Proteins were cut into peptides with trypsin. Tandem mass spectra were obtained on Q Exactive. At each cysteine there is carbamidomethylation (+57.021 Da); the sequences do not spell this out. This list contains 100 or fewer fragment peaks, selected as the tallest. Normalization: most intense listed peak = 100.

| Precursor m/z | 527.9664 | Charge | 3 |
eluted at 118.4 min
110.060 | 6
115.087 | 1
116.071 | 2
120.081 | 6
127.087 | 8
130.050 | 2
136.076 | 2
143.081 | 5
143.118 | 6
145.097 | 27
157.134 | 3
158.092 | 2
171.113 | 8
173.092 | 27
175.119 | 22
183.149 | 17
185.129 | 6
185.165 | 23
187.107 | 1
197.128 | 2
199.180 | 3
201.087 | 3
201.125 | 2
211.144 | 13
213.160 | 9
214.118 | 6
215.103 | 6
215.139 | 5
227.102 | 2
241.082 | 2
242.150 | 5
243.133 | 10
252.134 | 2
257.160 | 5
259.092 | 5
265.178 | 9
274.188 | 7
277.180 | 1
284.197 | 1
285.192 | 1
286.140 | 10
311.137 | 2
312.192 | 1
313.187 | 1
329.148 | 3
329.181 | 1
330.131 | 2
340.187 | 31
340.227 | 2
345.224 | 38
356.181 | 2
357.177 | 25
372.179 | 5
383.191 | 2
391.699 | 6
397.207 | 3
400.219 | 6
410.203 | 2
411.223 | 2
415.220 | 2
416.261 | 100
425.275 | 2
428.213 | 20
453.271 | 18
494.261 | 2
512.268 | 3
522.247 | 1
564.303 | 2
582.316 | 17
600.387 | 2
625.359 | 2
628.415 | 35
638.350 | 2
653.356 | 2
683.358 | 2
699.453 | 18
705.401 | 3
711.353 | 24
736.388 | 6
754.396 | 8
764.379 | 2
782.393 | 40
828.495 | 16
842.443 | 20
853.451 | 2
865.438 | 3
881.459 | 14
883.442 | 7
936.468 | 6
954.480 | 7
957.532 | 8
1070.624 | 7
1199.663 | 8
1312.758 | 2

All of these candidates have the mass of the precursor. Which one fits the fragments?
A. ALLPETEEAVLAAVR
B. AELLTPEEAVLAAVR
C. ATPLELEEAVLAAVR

C, i.e. ATPLELEEAVLAAVR.

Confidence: very strong
Identified fragments:
internal AA-CO: 115.087
internal AA: 143.081
internal AV-CO: 143.118
a2: 145.097
internal LA-CO: 157.134
y1-NH3: 158.092
internal AV: 171.113
b2: 173.092
y1: 175.119
internal PL-CO: 183.149
internal LA: 185.129
internal VL-CO: 185.165
internal EA: 201.087
internal PL: 211.144
internal VL: 213.160
internal LE-CO: 215.139
internal EE-H2O: 241.082
a3: 242.150
internal LE: 243.133
b3-H2O: 252.134
y2-NH3: 257.160
internal EE: 259.092
y5(2+): 265.178
y2: 274.188
internal AVL: 284.197
internal TPL: 312.192
internal EEA: 330.131
internal PLE: 340.187
y3: 345.224
internal ELE: 372.179
y4: 416.261
internal PLEL: 453.271
b5-H2O: 494.261
b5: 512.268
internal PLELE: 582.316
b6: 625.359
y6: 628.415
y7: 699.453
y13(2+): 705.401
internal PLELEE: 711.353
b7-H2O: 736.388
b7: 754.396
y8: 828.495
b8-H2O: 865.438
b8: 883.442
b9-H2O: 936.468
b9: 954.480
y9: 957.532
y10: 1070.624
y11: 1199.663
y12: 1312.758